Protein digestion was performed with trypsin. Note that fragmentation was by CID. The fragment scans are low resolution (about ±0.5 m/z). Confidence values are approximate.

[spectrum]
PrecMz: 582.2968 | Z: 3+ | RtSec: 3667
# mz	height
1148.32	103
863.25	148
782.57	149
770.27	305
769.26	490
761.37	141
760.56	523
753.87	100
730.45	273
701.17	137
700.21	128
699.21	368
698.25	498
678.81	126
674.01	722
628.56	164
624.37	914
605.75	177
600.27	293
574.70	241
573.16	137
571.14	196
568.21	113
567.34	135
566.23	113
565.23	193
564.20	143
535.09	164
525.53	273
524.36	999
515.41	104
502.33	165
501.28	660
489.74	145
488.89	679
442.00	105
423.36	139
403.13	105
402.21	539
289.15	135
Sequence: QVQC[Carbamidomethyl]ISFIAYKPAGY
Confidence in the match: strong
Also possible: none found
Mods: carbamidomethylation on C4
Precursor error: +1.8 ppm
Share of listed intensity explained: 36%
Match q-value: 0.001
Measured neutral mass: 1743.869 Da
Peaks accounted for:
423.36 → b7-H2O++
442.00 → y8++
488.89 → b8++
515.41 → y9++ or b9-H2O++
524.36 → b9++
535.09 → y5
605.75 → b10++
698.25 → y6
753.87 → b13++
769.26 → y7
770.27 → y7 iso1
782.57 → b14++
863.25 → b7